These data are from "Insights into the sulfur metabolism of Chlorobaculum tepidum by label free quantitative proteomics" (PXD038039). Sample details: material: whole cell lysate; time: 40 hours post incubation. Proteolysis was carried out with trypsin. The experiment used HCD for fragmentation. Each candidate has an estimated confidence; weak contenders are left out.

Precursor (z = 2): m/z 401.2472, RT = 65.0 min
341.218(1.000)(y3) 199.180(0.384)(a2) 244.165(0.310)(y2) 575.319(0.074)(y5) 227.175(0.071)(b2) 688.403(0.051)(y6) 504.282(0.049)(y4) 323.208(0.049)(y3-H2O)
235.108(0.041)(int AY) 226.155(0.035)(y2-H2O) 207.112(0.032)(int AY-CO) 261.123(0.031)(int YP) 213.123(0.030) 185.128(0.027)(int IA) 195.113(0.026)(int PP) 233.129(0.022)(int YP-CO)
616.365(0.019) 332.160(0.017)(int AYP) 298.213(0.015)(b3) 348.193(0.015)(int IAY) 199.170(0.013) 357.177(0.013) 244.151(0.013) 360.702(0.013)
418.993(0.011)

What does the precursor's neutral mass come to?
In daltons, 800.480, from (m/z − 1.00728) × 2.

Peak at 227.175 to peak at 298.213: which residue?
A difference of 71.038 is observed; it matches alanine (A), residue mass 71.037.

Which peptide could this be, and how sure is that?
IIAYPPK
How sure: confident

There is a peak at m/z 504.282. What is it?
Peak at m/z 504.282, assigned y4: the last 4 residues (YPPK), charge 1+.

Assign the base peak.
At m/z 341.218 the ion is y3, which denotes the last 3 residues (PPK), charge 1+.